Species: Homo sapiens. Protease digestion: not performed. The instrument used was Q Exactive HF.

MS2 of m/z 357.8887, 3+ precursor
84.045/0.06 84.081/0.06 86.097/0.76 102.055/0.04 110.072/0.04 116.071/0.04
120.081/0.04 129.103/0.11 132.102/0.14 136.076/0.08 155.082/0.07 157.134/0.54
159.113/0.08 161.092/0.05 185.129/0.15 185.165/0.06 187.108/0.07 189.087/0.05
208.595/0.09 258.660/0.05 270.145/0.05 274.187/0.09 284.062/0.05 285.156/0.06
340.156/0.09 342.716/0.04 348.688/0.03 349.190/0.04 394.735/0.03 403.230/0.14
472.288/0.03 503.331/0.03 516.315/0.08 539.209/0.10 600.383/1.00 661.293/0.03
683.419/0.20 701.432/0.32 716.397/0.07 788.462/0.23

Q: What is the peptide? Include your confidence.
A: ALVSTPVRTK
Estimated confidence: 0.99

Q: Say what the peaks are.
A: 503.33: y(4) | 600.38: y(5) | 701.43: y(6) | 788.46: y(7) | 394.74: y(7)^2+ | 185.13: b(2) | 129.10: y(1)-H2O | 116.07: y(2)-NH3^2+ | 683.42: y(6)-H2O | 157.13: a(2) | 159.11: int VS-CO | 161.09: int ST-CO | 187.11: int VS | 189.09: int ST | 84.08: imm. K-NH3 | 86.10: imm. L/I

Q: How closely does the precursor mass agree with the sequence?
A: A theoretical m/z of 357.8889 puts the error at -0.5 ppm.

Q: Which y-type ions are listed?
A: y4, y5, y6 and y7.